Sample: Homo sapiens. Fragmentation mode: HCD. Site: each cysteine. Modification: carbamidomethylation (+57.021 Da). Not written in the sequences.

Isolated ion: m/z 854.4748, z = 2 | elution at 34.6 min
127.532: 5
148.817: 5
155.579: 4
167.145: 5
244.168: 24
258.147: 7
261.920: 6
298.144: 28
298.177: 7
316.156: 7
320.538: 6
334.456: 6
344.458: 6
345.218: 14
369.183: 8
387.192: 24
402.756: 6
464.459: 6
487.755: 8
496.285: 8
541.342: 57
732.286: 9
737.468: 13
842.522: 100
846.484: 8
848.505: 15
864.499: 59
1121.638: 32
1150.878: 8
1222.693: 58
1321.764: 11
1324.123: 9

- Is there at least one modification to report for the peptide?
  Yes. To report: deamidation on Q1.

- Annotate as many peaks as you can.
  y2 = 244.168; y3 = 345.218; y5 = 541.342; y7 = 737.468; y11 = 1121.638; y12 = 1222.693; y13 = 1321.764; b3 = 316.156; b4 = 387.192; y8-NH3 = 848.505; b3-H2O = 298.144; b4-H2O = 369.183; int SVA = 258.147

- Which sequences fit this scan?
  Q(deam)SVAVTGAQQPVPVTPK (confident, 99%)

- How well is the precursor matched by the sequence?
  Against the calculated m/z of 854.4674, the error is +8.6 ppm.

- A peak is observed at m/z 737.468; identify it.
  That's y7 at m/z 737.468, in other words the last 7 residues (PVPVTPK), charge 1+.

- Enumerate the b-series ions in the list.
  b3 and b4.

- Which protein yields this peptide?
  Transcription factor E2F8 (E2F8, A0AVK6), residues 798 to 814.